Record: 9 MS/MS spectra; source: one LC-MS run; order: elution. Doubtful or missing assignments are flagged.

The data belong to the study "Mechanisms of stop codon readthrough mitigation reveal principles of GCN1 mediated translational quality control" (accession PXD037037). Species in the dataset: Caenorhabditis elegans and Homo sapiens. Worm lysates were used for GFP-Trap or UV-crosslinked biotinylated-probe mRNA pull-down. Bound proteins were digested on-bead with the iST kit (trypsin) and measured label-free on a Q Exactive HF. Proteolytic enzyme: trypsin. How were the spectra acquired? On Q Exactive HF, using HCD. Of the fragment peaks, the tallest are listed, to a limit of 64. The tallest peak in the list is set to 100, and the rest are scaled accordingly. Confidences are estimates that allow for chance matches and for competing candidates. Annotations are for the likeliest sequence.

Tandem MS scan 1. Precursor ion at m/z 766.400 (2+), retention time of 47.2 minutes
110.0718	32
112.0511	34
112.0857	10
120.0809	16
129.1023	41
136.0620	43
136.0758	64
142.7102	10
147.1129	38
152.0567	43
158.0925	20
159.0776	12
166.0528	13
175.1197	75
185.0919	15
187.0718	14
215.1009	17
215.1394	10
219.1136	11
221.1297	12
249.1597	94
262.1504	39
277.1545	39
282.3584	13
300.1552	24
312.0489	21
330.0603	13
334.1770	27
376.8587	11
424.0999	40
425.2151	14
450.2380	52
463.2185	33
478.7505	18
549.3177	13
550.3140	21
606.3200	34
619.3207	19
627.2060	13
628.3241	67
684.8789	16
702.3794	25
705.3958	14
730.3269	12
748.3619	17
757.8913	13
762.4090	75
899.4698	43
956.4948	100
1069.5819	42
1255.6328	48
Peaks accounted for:
- 175.1197: y1 +R
- 262.1504: y2 +S
- 606.3200: y5 +SAK[Carboxymethyl]
- 705.3958: y6 +V
- 762.4090: y7 +G
- 899.4698: y8 +H
- 450.2380: y8^2
- 956.4948: y9 +G
- 478.7505: y9^2
- 1069.5819: y10 +I
- 1255.6328: y12 +GE
- 628.3241: y12^2
- 277.1545: b2 +YI
- 334.1770: b3 +G
- 463.2185: b4 +E
- 158.0925: y1-NH3
- 619.3207: y12-H2O^2
- 249.1597: a2
- 757.8913: precursor-NH3^2
- 159.0776: int(SA)
- 187.0718: int(GE)
- 300.1552: int(IGE)
- 110.0718: imm(H)
- 112.0857: imm(R-NH3)
- 136.0758: imm(Y)
Candidate: YIGEIGHGVSAK[Carboxymethyl]SR
Match confidence: likely

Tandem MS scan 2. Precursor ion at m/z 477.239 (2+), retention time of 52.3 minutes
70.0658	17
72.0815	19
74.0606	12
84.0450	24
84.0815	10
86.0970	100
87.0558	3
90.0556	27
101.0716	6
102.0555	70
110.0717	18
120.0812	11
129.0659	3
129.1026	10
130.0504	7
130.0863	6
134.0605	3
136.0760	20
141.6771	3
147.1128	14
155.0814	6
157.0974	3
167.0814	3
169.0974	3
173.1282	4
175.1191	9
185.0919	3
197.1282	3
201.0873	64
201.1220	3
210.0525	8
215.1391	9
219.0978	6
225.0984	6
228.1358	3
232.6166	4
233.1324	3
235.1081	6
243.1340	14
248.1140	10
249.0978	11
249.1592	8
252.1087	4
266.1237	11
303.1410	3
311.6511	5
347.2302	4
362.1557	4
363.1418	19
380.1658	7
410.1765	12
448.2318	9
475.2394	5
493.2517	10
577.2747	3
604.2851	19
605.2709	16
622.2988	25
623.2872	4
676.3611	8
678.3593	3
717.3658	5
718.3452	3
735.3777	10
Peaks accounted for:
- 90.0556: y1 +A
- 219.0978: y2 +E
- 266.1237: b2 +QH
- 380.1658: b3 +N
- 493.2517: b4 +L
- 622.2988: b5 +E
- 311.6511: b5^2
- 735.3777: b6 +L
- 201.0873: y2-H2O
- 248.1140: b2-H2O
- 249.0978: b2-NH3
- 362.1557: b3-H2O
- 363.1418: b3-NH3
- 475.2394: b4-H2O
- 604.2851: b5-H2O
- 605.2709: b5-NH3
- 303.1410: b5-NH3^2
- 717.3658: b6-H2O
- 718.3452: b6-NH3
- 101.0716: a1
- 215.1391: int(LE-CO)
- 228.1358: int(NL)
- 243.1340: int(LE)
- 252.1087: int(HN)
- 84.0450: imm(E-H2O)
- 86.0970: imm(L/I)
- 87.0558: imm(N)
- 102.0555: imm(E)
- 110.0717: imm(H)
Candidate: QHNLELEA
Match confidence: near certain
Matched intensity: 67% | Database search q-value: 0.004 | Order not shown by the fragments: Q1-H2

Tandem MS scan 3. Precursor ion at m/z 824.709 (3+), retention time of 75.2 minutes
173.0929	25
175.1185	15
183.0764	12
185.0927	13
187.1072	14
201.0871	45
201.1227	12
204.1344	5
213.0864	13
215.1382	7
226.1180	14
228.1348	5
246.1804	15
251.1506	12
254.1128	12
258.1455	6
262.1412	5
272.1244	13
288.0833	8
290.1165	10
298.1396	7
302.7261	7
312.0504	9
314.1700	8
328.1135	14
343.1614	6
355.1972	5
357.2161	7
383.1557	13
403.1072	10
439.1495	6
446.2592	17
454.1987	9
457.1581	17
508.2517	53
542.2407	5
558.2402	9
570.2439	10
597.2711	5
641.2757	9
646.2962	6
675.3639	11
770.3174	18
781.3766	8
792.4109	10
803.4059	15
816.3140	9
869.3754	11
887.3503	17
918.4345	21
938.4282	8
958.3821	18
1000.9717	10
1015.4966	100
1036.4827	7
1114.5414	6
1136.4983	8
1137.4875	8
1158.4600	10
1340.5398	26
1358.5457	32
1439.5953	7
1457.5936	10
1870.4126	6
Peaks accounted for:
- 246.1804: y2 +VK
- 446.2592: y4 +AE
- 803.4059: y7 +DEI
- 918.4345: y8 +D
- 1015.4966: y9 +P
- 508.2517: y9^2
- 1114.5414: y10 +V
- 1000.9717: y18^2
- 1036.4827: y19^2 +A
- 1136.4983: y21^2 +AE
- 201.0871: b2 +EA
- 272.1244: b3 +A
- 1358.5457: b13
- 1457.5936: b14 +V
- 357.2161: y3-H2O
- 183.0764: b2-H2O
- 254.1128: b3-H2O
- 383.1557: b4-H2O
- 454.1987: b5-H2O
- 938.4282: b9-H2O
- 1340.5398: b13-H2O
- 1439.5953: b14-H2O
- 173.0929: a2
- 185.0927: int(PD-CO)
- 213.0864: int(PD)
- 288.0833: int(N[Deamidated]GD)
- 314.1700: int(EIA)
- 328.1135: int(PDD)
- 343.1614: int(AAEA)
- 403.1072: int(N[Deamidated]GDD)
- 457.1581: int(PDDE)
- 570.2439: int(PDDEI)
- 641.2757: int(PDDEIA)
Candidate: EAAEAARQEN[Deamidated]GDDVPDDEIAEVK
Match confidence: very likely
Matched intensity: 67% | Order not shown by the fragments: E1-A2, A6-D13, D17-I19, A20-E21, V22-K23

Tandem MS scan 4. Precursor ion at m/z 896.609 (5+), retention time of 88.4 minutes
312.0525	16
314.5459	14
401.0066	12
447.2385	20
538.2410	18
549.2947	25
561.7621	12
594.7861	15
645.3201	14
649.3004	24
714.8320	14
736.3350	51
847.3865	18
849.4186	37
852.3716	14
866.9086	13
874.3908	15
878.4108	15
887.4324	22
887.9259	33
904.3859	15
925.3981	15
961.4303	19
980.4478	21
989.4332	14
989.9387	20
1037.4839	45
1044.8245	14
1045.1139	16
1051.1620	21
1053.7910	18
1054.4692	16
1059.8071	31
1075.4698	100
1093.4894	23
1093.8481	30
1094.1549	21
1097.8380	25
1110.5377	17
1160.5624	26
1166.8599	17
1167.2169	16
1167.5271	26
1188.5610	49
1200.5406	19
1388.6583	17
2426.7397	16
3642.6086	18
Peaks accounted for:
- 447.2385: y3 +HYK
- 649.3004: y5 +SD
- 736.3350: y6 +S
- 849.4186: y7 +I
- 980.4478: y8 +M
- 1037.4839: y9 +G
- 1200.5406: y10 +Y
- 1059.8071: y28^3
- 961.4303: b9
- 1075.4698: b10 +N
- 538.2410: b10^2
- 1188.5610: b11 +I
- 594.7861: b11^2
- 1388.6583: b13 +IS
- 1093.4894: b30^3
- 1166.8599: b32^3 +YG
- 1160.5624: a11
Candidate: TTTVRDDDGNIISQSQTISHGNPHETDTEQYGMISSDHYK picked at isotope +1
Match confidence: likely
Next best: TTTVRDDDGNIISQSQ[Deamidated]TISHGNPHETDTEQYGMISSDHYK, long shot; TTTVRDDDGNIISQ[Deamidated]SQTISHGNPHETDTEQYGMISSDHYK, long shot; TTTVRDDDGNIISQSQTISHGN[Deamidated]PHETDTEQYGMISSDHYK, long shot
A deamidated peptide is hard to tell from a heavier isotope of the unmodified one.

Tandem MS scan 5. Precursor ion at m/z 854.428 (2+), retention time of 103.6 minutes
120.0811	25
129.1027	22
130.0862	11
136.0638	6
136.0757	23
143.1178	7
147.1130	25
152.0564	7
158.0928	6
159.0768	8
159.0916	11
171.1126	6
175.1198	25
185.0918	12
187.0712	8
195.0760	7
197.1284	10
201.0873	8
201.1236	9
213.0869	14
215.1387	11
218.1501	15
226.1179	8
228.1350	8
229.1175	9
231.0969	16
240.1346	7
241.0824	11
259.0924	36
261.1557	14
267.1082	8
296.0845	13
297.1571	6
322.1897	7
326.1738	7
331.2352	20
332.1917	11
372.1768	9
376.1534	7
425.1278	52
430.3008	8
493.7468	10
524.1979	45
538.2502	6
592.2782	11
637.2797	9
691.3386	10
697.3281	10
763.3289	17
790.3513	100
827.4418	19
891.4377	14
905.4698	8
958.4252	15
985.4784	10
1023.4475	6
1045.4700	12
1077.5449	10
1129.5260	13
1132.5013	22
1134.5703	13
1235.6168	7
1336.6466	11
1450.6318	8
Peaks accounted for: none
Candidate: no reliable match

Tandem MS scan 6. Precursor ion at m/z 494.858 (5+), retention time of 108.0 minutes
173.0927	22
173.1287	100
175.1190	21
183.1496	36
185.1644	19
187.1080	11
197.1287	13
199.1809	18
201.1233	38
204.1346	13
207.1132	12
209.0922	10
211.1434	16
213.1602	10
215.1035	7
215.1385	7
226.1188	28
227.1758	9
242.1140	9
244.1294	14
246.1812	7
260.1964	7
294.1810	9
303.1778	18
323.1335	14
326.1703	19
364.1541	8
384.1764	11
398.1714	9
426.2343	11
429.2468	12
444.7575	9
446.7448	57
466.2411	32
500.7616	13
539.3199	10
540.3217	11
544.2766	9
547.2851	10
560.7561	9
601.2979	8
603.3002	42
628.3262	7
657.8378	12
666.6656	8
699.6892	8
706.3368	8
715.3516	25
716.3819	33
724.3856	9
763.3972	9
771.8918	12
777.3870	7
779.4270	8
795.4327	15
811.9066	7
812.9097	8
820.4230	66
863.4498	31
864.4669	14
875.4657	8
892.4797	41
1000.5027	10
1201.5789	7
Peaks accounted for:
- 175.1190: y1 +R
- 303.1778: y3 +GA
- 466.2411: y4 +Y
- 603.3002: y5 +H
- 716.3819: y6 +I
- 863.4498: y7 +F
- 1000.5027: y8 +H
- 500.7616: y8^2
- 544.2766: y9^2 +S
- 1201.5789: y10 +N
- 601.2979: y10^2
- 657.8378: y11^2 +L
- 715.3516: y12^2 +D
- 771.8918: y13^2 +I
- 820.4230: y14^2 +P
- 547.2851: y14^3
- 628.3262: y16^3 +DK
- 666.6656: y17^3 +D
- 699.6892: y18^3 +V
- 173.0927: b2 +AT
- 811.9066: y14-NH3^2
- 875.4657: y15-H2O^2
- 242.1140: b3-H2O
- 326.1703: int(PID)
Candidate: ATSLVDDKPIDLNSHFIHYGAR picked at isotope +1
Match confidence: near certain
Matched intensity: 40% | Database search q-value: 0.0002 | Order not shown by the fragments: A1-T2, S3-L4, D7-K8, G20-A21

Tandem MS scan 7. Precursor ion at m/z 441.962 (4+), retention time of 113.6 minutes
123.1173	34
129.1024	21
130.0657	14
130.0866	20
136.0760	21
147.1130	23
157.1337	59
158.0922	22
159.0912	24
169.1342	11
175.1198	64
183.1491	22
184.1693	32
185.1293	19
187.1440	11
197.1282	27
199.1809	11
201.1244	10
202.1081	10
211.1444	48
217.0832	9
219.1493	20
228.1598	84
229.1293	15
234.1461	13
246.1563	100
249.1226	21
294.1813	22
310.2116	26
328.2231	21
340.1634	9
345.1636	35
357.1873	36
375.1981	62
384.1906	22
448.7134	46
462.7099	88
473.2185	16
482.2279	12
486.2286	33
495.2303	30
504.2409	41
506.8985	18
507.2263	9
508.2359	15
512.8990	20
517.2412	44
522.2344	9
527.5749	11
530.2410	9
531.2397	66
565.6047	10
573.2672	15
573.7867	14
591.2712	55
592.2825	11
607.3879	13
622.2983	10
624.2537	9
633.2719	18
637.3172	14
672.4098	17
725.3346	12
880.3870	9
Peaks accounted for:
- 175.1198: y1 +R
- 246.1563: y2 +A
- 375.1981: y3 +E
- 504.2409: y4 +E
- 591.2712: y5 +S
- 633.2719: y10^2
- 527.5749: y13^3 +TTI
- 185.1293: b2 +AL
- 531.2397: b9^2
- 158.0922: y1-NH3
- 229.1293: y2-NH3
- 357.1873: y3-H2O
- 486.2286: y4-H2O
- 573.2672: y5-H2O
- 624.2537: y10-H2O^2
- 522.2344: b9-H2O^2
- 622.2983: b11-H2O^2
- 157.1337: a2
- 159.0912: imm(W)
Candidate: ALTTIWAEHLSEEAR, carrying a calcium ion in place of two protons (+37.947 Da) at an undetermined site
Match confidence: very likely

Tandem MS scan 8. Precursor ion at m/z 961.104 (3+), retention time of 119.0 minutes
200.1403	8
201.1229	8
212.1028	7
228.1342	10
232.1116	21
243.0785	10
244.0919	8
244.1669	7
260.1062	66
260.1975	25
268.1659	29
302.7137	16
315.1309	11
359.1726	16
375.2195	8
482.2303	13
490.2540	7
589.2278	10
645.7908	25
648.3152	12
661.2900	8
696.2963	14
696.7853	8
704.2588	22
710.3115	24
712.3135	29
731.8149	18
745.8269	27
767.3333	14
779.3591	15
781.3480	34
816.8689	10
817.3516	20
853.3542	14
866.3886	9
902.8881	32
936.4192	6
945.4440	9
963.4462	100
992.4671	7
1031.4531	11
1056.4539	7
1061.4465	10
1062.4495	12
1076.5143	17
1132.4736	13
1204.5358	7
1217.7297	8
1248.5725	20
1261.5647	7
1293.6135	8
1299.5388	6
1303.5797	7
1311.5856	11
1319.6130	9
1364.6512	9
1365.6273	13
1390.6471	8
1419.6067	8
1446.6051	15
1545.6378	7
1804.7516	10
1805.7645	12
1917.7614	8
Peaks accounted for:
- 260.1975: y2 +LK
- 375.2195: y3 +D
- 490.2540: y4 +D
- 648.3152: y6 +SA
- 779.3591: y7 +M
- 866.3886: y8 +S
- 963.4462: y9 +P
- 482.2303: y9^2
- 1076.5143: y10 +I
- 1248.5725: y12 +GD
- 1319.6130: y13 +A
- 1390.6471: y14 +A
- 1311.5856: y25^2
- 260.1062: b2 +VC[Carbamidomethyl]
- 359.1726: b3 +V
- 817.3516: b15^2
- 1805.7645: b17 +GD
- 945.4440: y9-H2O
- 1545.6378: b14-NH3
- 232.1116: a2
- 244.0919: int(AGD)
- 315.1309: int(AAGD)
- 589.2278: int(PSMSAD)
Candidate: VC[Carbamidomethyl]VFGDQ[Ammonia-loss]HHLDEAAAGDIPSMSADDLK
Match confidence: long shot

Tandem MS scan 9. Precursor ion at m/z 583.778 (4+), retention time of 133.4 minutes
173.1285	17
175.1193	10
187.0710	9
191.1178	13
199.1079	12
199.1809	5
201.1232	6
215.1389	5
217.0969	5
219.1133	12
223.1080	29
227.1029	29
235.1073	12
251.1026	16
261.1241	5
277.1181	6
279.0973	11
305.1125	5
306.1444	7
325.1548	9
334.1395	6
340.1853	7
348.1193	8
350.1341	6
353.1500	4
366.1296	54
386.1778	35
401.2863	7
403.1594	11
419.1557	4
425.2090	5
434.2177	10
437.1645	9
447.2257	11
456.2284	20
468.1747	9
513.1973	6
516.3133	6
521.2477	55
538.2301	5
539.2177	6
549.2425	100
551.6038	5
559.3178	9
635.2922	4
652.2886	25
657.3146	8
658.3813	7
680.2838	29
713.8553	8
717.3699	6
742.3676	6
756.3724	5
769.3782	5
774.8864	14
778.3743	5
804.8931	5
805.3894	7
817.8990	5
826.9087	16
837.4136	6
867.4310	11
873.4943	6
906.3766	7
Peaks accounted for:
- 873.4943: y8
- 657.3146: y12^2
- 713.8553: y13^2 +I
- 778.3743: y14^2 +E
- 826.9087: y15^2 +P
- 386.1778: b3 +RDN
- 549.2425: b4 +Y
- 680.2838: b5 +M
- 906.3766: b7 +PE
- 769.3782: y14-H2O^2
- 817.8990: y15-H2O^2
- 521.2477: a4
- 652.2886: a5
- 340.1853: int(PEI)
Candidate: RDNYMPEISTVDPSQLTSIK and a calcium ion in place of two protons (+37.947 Da), position not fixed by the fragments
Match confidence: toss-up